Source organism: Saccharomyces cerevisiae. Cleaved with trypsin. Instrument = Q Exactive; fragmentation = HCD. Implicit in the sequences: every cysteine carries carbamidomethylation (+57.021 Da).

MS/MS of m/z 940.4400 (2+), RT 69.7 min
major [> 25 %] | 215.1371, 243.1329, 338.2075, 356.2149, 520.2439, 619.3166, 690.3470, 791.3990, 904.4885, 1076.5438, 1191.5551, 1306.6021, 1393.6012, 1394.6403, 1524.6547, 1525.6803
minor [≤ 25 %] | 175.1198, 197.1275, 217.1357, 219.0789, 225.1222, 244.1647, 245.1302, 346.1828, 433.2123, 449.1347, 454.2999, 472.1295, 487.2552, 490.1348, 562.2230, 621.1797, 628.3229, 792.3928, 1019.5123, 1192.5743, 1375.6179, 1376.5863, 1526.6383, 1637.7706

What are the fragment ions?
175.1198: y1, 346.1828: y3, 433.2123: y4, 520.2439: y5, 619.3166: y6, 690.3470: y7, 791.3990: y8, 904.4885: y9, 1019.5123: y10, 1076.5438: y11, 1191.5551: y12, 1306.6021: y13, 1393.6012: y14, 1524.6547: y15, 1637.7706: y16, 243.1329: b2, 356.2149: b3, 487.2552: b4, 1375.6179: y14-H2O, 1376.5863: y14-NH3, 225.1222: b2-H2O, 338.2075: b3-H2O, 215.1371: a2, 217.1357: internal LM-CO, 219.0789: internal MS, 245.1302: internal LM, 449.1347: internal MSDD

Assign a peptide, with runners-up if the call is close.
ELLMSDDGDITAVSSGNR (confidence 0.99)

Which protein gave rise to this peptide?
NADPH--cytochrome P450 reductase (NCP1, P16603), residues 31 to 48.

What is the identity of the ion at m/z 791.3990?
m/z 791.3990: y8, the last 8 residues (TAVSSGNR), charge 1+.

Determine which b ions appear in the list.
b2, b3 and b4.